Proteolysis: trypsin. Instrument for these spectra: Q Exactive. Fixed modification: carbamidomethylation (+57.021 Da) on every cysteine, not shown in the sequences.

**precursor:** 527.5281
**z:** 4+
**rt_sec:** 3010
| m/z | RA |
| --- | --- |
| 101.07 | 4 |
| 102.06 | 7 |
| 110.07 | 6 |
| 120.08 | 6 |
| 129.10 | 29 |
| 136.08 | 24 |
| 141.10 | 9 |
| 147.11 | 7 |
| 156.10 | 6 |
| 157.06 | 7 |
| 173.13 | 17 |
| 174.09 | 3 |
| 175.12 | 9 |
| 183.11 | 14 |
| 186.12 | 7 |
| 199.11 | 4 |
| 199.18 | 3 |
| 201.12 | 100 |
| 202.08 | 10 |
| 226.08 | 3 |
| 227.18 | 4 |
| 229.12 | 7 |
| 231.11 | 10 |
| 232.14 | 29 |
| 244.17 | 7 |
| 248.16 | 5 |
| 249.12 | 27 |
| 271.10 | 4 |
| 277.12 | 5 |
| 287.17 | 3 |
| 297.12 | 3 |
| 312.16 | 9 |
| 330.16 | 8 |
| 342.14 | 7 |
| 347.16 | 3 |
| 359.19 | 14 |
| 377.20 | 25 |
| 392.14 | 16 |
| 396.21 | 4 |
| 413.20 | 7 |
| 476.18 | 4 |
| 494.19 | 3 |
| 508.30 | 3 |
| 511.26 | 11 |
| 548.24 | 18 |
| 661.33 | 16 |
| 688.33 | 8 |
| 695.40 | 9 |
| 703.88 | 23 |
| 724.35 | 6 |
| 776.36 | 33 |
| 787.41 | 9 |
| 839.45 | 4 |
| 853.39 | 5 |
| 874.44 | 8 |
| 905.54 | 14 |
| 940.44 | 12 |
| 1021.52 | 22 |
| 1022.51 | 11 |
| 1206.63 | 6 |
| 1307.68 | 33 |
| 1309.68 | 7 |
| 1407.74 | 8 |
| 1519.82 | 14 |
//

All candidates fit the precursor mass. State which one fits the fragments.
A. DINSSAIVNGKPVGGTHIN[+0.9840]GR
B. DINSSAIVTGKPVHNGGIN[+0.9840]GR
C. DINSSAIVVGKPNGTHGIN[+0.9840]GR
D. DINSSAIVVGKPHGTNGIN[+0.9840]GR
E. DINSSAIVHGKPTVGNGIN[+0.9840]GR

B, namely DINSSAIVTGKPVHNGGIN[+0.9840]GR. Series b and y, matched ions: 9 for A, 14 for B, 9 for C, 9 for D and 11 for E.

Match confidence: very likely
Labelled peaks:
110.07,imm(H)
174.09,y3^2
175.12,y1
201.12,a2
229.12,b2
232.14,y2
287.17,internal TGK
347.16,y3
359.19,internal SSAI
413.20,y8^2
511.26,y10^2
688.33,y7
703.88,y14^2
839.45,y17^2
1021.52,y10
1206.63,y12
1307.68,y13
1519.82,y15